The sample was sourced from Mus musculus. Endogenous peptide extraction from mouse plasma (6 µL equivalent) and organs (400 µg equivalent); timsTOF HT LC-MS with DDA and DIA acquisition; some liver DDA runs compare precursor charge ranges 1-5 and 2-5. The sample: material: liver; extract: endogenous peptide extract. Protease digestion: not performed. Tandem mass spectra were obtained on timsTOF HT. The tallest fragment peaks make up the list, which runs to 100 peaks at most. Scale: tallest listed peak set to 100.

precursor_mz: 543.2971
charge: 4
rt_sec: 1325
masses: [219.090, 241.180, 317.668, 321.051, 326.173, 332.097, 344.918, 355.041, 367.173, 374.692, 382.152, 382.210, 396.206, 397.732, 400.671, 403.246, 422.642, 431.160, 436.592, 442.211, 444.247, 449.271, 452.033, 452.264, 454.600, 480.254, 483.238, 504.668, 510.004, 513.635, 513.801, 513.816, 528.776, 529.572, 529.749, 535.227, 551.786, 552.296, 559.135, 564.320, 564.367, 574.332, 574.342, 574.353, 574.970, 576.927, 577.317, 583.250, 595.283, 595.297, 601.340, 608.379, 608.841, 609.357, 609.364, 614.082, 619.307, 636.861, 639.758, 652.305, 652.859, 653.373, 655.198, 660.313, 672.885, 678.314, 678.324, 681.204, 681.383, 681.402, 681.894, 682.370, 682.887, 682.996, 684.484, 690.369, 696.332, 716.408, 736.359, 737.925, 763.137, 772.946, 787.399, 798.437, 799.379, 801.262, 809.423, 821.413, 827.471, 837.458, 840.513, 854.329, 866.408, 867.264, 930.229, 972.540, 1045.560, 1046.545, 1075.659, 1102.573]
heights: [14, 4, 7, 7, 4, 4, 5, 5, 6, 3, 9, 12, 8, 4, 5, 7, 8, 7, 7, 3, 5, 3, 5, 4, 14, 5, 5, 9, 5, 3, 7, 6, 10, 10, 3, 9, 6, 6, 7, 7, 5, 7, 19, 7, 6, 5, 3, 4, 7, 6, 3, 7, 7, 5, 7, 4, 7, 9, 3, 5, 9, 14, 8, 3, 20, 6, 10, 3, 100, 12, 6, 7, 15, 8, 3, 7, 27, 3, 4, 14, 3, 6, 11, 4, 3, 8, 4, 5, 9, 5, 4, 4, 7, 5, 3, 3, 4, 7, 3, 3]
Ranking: {"AAHSIDTLGSASARKEIAMIK": "90%"}
Mods: none
Monoisotopic mass: 2169.1576 Da
Explained intensity: 26%
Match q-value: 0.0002
Neutral mass: 2169.159 Da
Order taken from the database: A1-S4, G9-S10, A11-K21
Peak labels: 609.357: y11^2, 681.383: y13^2, 737.925: y14^2, 367.173: b4, 480.254: b5, 595.283: b6, 696.332: b7, 809.423: b8, 837.458: y16-NH3^2, 678.324: b7-H2O, 396.206: b8-H2O^2, 452.264: a5